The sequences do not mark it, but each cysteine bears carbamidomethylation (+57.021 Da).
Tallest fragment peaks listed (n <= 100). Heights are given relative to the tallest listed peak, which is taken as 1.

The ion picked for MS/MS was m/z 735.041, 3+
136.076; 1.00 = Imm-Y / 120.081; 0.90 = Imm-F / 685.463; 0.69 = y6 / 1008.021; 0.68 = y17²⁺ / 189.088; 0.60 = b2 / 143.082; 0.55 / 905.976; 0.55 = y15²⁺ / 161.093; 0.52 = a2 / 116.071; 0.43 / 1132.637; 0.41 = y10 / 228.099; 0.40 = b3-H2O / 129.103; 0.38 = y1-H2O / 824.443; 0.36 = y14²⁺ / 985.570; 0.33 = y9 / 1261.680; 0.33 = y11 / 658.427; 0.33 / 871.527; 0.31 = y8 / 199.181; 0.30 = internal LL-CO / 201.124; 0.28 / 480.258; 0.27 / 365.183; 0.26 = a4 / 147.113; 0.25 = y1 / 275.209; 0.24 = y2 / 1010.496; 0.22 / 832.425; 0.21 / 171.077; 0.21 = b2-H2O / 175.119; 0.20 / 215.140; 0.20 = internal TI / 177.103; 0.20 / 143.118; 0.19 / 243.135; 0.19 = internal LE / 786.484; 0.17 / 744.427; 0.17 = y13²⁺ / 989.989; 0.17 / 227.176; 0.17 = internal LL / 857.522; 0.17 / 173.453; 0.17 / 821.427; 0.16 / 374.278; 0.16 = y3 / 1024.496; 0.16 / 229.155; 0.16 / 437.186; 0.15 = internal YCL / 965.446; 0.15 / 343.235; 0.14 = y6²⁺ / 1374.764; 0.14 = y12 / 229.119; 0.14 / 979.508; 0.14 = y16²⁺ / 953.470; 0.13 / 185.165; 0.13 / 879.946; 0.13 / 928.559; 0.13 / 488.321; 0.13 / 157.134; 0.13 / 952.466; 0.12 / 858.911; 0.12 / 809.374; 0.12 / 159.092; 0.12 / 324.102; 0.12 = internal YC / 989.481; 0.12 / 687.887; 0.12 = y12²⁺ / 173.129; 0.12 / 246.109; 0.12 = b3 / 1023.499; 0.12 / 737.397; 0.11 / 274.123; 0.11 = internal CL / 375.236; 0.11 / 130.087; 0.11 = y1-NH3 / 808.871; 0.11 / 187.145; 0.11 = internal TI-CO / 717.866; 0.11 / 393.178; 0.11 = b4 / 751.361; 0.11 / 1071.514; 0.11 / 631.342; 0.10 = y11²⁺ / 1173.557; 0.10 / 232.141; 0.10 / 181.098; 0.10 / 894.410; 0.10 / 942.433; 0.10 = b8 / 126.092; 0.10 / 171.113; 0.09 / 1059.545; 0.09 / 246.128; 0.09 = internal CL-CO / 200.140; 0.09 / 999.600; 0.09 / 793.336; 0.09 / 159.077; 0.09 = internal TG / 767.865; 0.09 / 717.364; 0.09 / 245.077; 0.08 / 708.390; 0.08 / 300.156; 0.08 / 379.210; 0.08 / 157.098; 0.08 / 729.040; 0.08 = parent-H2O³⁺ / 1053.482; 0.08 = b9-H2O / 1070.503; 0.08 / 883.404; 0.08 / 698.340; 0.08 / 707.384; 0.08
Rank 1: STGFYCLLEFNGEPTIVKK
How sure: firm
Modified residues: only the fixed ones
Theoretical neutral mass: 2202.1031 Da
Matched intensity: 58%
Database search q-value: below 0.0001
Observed mass: 2202.101 Da
Stretches of unproven order: S1-T2, G12-E13, P14-I16

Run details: Experimental condition: organism: mouse cecal microbiota; treatment: 100% U-13C glucose labelling; medium: deoxygenated M9 medium with 0.3 g/L sodium thioglycolate; setting: anaerobic incubation. Proteins were digested with trypsin. Acquisition: HCD on Orbitrap Fusion Lumos.